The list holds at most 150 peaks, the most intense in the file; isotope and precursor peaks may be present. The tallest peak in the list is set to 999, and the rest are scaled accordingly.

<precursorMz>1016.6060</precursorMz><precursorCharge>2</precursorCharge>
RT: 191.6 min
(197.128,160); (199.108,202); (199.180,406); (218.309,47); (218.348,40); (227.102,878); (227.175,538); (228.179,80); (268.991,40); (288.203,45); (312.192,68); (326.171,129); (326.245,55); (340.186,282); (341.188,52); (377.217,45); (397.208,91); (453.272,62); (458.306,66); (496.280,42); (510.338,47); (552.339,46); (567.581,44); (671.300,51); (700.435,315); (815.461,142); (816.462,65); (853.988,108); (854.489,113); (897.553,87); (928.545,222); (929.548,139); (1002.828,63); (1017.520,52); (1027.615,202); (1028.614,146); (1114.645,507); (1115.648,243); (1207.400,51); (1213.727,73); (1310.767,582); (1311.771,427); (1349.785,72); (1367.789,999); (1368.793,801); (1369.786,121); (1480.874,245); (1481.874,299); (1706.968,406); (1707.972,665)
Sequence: IIVPEIGPVSVIDELAVLR, probability 0.99
Mods: none; Precursor error: -0.3 ppm; Matched intensity: 92%; Bonds covered: 12 of 18; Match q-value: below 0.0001; Protein: Type III pantothenate kinase (coaX, Q8KCK7); Location: 241-259; Species: Chlorobaculum tepidum
What each peak is: 1367.789 y(13) | 227.102 int. PE | 1368.793 y(13) isotope | 1707.972 y(16) isotope | 1310.767 y(12) | 227.175 b(2) | 1114.645 y(10) | 1311.771 y(12) isotope | 1706.968 y(16) | 199.180 a(2) | 700.435 y(6) | 1481.874 y(14) isotope | 340.186 int. PEI | 1480.874 y(14) | 1115.648 y(10) isotope | 928.545 y(8) | 199.108 int. PE-CO | 1027.615 y(9) | 197.128 int. VP | 1028.614 y(9) isotope | 815.461 y(7) | 929.548 y(8) isotope | 326.171 int. VPE | 1369.786 y(13) 2nd isotope | 854.489 y(16)(2+) isotope | 853.988 y(16)(2+) | 397.208 int. PEIG | 228.179 b(2) isotope | 1349.785 y(13)-H2O | 458.306 y(4) | 816.462 y(7) isotope | 326.245 b(3) | 341.188 int. PEI isotope | 552.339 b(5) | 288.203 y(2)

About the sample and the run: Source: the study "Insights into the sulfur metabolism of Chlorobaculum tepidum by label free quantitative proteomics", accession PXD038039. The sample was sourced from Chlorobaculum tepidum TLS. Experimental condition: material: whole cell lysate; time: 40 hours post incubation. Digestion: trypsin. The data were collected using HCD fragmentation.